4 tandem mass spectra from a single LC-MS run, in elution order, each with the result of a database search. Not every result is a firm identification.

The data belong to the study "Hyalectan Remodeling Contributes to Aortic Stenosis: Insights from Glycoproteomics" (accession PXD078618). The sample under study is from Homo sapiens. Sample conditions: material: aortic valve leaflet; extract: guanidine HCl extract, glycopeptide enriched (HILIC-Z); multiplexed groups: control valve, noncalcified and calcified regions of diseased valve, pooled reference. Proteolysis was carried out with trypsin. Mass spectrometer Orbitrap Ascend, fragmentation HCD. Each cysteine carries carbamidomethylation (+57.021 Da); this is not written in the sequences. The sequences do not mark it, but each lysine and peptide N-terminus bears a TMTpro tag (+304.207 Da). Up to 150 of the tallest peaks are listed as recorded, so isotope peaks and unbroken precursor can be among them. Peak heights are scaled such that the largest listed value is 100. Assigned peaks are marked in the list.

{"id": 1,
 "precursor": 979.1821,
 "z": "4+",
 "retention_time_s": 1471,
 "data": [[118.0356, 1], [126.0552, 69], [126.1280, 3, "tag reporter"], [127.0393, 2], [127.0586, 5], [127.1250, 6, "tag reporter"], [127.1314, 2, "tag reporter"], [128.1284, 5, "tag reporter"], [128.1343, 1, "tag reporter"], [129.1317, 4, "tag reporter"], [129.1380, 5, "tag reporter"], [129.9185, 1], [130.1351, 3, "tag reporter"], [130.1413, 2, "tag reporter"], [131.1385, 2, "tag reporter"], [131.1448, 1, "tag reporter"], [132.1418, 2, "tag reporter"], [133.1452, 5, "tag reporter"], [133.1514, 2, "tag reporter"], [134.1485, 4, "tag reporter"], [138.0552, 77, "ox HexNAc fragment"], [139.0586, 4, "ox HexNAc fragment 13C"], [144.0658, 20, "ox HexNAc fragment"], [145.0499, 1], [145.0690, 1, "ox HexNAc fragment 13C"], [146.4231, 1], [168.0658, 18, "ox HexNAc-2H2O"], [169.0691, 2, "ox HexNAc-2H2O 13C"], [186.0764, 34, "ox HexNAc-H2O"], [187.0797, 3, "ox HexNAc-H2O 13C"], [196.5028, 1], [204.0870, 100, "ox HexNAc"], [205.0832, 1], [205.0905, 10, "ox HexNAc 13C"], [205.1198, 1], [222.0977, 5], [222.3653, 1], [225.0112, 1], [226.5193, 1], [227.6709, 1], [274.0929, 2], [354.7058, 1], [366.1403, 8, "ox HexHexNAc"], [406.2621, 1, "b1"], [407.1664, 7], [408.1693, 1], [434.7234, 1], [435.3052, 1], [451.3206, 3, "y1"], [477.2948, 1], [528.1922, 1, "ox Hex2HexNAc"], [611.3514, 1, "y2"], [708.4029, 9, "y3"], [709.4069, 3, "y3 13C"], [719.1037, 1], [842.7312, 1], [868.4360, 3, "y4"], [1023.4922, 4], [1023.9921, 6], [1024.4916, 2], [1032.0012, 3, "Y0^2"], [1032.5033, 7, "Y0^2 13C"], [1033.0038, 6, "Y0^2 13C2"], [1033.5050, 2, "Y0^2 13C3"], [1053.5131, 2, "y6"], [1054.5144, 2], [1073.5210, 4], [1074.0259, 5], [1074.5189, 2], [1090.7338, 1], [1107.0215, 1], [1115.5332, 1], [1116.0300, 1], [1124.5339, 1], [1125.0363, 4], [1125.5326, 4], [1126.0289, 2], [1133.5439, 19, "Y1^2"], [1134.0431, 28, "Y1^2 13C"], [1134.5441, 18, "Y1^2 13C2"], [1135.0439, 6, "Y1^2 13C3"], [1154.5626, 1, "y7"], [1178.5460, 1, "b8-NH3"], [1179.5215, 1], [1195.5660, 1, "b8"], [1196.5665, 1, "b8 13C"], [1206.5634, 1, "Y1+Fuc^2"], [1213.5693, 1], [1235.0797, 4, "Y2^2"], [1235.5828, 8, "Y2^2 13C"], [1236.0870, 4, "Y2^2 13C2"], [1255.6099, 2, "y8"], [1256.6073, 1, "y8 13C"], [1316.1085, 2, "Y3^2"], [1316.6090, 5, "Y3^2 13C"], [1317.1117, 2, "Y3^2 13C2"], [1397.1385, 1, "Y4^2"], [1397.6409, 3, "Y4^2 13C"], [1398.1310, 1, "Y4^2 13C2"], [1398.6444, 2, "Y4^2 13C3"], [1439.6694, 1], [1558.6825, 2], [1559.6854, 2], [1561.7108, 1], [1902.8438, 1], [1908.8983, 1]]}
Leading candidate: TCN[Glycan:HexNAc6Hex3Fuc1]QTTGQCPCK
Reliability: high

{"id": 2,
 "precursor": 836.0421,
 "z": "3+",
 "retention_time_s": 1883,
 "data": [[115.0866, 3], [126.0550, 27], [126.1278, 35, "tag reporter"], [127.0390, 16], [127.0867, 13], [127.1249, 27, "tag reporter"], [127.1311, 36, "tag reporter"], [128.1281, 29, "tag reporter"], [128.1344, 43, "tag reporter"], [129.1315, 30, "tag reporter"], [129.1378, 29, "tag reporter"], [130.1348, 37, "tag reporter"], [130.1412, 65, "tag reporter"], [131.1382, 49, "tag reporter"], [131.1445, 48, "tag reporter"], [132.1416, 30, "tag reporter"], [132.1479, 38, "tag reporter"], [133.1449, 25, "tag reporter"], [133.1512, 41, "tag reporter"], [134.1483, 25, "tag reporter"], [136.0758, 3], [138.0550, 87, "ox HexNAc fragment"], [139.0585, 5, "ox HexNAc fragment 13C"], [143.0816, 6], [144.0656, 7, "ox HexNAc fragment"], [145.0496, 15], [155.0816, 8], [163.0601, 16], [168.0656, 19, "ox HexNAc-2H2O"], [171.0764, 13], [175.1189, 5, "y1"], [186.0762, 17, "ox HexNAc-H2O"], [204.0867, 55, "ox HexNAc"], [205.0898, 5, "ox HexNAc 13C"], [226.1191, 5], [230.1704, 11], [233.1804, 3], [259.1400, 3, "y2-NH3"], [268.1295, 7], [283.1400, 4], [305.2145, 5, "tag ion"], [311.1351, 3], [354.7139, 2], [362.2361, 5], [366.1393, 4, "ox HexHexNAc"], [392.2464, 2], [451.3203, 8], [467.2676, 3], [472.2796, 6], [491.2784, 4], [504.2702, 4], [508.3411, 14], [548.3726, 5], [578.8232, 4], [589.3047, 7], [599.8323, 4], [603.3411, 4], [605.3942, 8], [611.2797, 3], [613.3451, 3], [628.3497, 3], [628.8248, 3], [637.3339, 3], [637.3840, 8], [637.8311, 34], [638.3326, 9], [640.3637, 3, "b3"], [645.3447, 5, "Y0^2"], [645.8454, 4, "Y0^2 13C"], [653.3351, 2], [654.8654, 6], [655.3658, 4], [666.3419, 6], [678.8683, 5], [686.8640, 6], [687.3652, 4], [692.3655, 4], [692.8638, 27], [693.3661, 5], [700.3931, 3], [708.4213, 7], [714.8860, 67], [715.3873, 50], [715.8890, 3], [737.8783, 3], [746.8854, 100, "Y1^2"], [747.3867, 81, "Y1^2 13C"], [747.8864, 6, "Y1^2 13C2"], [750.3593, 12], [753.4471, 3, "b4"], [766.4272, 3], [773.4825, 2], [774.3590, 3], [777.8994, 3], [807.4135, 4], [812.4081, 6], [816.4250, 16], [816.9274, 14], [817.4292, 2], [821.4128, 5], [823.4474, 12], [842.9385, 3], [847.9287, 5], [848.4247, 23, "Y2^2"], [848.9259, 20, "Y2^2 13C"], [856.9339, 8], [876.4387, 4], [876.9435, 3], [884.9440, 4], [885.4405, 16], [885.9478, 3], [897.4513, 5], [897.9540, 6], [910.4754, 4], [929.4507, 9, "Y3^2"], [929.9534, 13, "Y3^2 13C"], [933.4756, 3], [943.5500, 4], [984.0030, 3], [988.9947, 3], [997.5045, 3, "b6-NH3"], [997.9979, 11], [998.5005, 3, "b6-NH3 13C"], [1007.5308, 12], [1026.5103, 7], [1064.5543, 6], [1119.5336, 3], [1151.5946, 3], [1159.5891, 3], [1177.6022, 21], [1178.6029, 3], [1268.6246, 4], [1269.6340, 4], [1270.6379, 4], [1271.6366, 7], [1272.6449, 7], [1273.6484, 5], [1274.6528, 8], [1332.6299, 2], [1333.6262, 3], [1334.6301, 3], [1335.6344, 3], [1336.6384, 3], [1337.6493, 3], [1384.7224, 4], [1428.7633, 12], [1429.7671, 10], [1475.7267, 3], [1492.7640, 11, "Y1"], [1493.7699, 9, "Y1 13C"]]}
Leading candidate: STFIN[Glycan:HexNAc2Hex5]M[Oxidation]TR
Reliability: high

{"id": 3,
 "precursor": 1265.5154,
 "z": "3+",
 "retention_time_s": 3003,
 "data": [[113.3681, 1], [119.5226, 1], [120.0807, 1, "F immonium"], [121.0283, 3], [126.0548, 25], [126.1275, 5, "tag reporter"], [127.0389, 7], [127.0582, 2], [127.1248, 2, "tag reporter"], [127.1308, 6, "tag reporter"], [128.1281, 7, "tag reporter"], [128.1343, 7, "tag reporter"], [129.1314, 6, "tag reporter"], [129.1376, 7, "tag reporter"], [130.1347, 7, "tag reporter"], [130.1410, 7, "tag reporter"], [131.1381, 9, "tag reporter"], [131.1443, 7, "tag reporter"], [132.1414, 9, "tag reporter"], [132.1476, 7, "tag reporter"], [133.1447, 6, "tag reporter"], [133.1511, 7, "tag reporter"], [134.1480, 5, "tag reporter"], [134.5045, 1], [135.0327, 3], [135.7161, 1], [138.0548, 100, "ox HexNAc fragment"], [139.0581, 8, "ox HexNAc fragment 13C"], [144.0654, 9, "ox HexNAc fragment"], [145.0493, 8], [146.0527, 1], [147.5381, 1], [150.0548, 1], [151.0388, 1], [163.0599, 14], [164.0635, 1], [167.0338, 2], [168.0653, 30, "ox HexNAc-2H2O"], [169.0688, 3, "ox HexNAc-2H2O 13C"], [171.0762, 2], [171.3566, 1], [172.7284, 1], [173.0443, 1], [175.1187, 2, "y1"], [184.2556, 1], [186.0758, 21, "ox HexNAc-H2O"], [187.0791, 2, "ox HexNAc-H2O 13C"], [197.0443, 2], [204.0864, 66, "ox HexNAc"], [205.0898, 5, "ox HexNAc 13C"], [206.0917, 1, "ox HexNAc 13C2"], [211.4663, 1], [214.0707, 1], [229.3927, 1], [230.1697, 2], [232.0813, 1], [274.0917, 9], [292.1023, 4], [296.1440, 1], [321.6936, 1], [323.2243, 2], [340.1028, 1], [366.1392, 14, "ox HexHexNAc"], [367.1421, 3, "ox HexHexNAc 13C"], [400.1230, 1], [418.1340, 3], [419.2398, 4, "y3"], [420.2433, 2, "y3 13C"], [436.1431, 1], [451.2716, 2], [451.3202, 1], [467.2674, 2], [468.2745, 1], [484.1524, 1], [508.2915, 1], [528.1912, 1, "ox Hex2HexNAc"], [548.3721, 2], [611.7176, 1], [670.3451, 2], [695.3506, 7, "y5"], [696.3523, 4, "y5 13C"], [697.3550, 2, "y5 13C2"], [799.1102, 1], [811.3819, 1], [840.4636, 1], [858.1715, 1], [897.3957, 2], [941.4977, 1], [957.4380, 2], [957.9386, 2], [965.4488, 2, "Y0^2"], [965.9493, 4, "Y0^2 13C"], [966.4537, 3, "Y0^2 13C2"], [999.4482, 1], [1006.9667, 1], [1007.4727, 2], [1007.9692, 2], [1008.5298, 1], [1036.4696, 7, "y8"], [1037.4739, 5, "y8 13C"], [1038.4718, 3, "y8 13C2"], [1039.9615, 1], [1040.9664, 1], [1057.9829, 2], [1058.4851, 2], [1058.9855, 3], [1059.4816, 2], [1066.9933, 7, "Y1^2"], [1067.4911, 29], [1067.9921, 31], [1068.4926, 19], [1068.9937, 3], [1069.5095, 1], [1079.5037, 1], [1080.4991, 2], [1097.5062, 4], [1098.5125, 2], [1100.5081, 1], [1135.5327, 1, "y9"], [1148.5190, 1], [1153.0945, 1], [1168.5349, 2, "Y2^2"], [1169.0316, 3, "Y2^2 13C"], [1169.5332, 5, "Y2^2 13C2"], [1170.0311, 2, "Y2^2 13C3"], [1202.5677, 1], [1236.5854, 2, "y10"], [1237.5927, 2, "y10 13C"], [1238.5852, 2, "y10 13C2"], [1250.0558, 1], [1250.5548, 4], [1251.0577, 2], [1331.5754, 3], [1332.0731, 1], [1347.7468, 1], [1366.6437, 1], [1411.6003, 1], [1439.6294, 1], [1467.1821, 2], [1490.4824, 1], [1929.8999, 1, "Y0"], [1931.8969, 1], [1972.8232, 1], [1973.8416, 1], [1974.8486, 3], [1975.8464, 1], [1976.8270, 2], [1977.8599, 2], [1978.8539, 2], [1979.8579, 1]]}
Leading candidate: CNDTVPEDFEPFR carrying about 1865 Da of N-glycan of unsettled composition
Reliability: high

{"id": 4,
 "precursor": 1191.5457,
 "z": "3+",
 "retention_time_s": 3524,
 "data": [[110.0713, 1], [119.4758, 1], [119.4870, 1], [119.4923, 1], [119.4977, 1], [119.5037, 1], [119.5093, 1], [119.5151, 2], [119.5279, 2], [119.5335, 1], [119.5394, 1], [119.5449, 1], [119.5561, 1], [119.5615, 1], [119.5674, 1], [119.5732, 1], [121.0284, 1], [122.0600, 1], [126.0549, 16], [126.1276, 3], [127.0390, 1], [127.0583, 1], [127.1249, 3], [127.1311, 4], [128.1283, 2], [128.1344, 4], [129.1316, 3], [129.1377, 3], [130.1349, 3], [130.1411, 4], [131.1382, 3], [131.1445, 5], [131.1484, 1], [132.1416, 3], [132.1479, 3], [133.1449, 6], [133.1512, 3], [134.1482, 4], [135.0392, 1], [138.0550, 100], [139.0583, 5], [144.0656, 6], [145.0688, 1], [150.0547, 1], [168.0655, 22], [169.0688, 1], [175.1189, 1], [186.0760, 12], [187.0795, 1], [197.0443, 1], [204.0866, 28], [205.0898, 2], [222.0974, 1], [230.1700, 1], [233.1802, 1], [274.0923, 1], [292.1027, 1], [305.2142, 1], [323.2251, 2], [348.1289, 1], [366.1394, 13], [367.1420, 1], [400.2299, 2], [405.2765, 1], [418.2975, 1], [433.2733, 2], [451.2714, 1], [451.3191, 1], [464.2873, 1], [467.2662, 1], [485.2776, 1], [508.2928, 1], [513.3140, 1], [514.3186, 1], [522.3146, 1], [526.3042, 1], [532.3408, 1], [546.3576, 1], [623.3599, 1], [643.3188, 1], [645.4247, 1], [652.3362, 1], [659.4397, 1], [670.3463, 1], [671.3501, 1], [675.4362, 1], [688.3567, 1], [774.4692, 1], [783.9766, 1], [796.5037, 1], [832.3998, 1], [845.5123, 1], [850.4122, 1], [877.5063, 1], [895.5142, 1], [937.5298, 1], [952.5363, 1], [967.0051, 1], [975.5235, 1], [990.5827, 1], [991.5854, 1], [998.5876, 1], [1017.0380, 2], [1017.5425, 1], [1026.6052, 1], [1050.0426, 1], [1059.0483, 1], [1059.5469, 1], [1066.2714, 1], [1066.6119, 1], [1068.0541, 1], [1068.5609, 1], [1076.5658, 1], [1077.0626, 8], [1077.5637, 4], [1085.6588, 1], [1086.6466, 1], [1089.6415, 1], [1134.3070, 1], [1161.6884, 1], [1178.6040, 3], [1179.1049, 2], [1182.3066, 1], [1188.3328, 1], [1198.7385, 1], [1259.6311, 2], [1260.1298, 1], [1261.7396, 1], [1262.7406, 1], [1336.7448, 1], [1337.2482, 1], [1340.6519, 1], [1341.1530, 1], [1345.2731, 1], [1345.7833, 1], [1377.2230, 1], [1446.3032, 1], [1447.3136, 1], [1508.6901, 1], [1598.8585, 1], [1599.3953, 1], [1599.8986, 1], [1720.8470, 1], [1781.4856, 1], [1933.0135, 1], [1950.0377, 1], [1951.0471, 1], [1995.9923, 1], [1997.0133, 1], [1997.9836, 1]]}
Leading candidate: no peptide assigned